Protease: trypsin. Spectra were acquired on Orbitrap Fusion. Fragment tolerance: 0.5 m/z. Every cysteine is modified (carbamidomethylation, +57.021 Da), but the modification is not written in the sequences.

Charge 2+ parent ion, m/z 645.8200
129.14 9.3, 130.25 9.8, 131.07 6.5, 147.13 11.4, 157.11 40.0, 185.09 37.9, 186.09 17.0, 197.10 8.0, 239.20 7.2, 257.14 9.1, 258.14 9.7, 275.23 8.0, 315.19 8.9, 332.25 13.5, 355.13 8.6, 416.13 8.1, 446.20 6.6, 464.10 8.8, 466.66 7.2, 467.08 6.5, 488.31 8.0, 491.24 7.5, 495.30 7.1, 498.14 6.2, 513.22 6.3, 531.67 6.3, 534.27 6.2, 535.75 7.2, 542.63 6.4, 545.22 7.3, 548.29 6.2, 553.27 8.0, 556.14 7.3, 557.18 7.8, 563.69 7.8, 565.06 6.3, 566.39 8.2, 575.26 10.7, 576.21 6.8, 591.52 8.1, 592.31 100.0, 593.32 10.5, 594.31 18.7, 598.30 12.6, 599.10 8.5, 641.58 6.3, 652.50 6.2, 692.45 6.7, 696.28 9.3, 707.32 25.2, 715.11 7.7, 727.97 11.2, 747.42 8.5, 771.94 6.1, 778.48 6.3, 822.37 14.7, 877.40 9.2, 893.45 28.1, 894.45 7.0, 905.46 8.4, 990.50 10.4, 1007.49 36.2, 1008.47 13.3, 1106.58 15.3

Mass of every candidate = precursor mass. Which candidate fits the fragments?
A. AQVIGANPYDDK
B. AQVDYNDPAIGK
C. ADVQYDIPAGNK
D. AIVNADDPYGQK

D, i.e. AIVNADDPYGQK. Count of matched b and y ions: 2 for A, 2 for B, 5 for C and 12 for D.

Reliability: almost certain
Assignments: [(147.13, "y_1 +K"), (275.23, "y_2 +Q"), (332.25, "y_3 +G"), (495.30, "y_4 +Y"), (592.31, "y_5 +P"), (707.32, "y_6 +D"), (822.37, "y_7 +D"), (893.45, "y_8 +A"), (1007.49, "y_9 +N"), (1106.58, "y_10 +V"), (185.09, "b_2 +AI"), (129.14, "y_1-H2O"), (257.14, "y_2-H2O"), (258.14, "y_2-NH3"), (315.19, "y_3-NH3"), (575.26, "y_5-NH3"), (990.50, "y_9-NH3"), (566.39, "b_6-H2O"), (778.48, "b_8-H2O"), (157.11, "a_2"), (593.32, "y_5 M+1"), (894.45, "y_8 M+1"), (1008.47, "y_9 M+1")]